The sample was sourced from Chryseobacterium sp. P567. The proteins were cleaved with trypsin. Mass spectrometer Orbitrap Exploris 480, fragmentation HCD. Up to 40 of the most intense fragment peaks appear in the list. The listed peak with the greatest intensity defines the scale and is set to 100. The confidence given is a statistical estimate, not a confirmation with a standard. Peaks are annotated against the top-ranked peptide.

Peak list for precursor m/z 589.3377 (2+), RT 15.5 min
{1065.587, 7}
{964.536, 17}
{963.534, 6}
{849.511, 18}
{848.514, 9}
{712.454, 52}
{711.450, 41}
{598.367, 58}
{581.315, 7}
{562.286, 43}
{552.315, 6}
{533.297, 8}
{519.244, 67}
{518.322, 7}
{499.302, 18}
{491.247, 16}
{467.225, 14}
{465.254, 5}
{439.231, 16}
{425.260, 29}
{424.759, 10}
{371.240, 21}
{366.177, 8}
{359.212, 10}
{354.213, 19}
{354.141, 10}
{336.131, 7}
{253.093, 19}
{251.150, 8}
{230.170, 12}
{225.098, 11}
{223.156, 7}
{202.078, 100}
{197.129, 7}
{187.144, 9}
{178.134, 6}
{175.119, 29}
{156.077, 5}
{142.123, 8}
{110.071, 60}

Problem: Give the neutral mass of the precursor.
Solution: Computed: 1176.661 Da. Method: (m/z − 1.00728) × 2.

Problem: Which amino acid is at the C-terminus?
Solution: Arginine, R.

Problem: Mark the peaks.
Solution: y1 at 175.12; y3 at 371.24; y4 at 499.30; y5 at 598.37; y6 at 711.45; y7 at 848.51; y7^2 at 424.76; y8 at 963.53; b4 at 467.23; y3-NH3 at 354.21; b2-H2O at 197.13; a2 at 187.14; a4 at 439.23; internal-TDH-H2O at 336.13; internal-TDH at 354.14; internal-DHL at 366.18; imm. H at 110.07

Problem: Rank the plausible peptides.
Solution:
#1 LTDHLVQPVR, probability 99%

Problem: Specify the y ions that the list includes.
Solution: y1, y3, y4, y5, y6, y7 and y8.

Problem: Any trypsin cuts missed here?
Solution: None present.

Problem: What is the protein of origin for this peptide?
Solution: SDR family NAD(P)-dependent oxidoreductase (EG352_08175, A0AAD0YRX1, Chryseobacterium indologenes), residues 1426 to 1435; the same sequence is also encoded elsewhere (other genes: 1).

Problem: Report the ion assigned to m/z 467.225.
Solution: That peak, m/z 467.225, is b4: the first 4 residues (LTDH), charge 1+.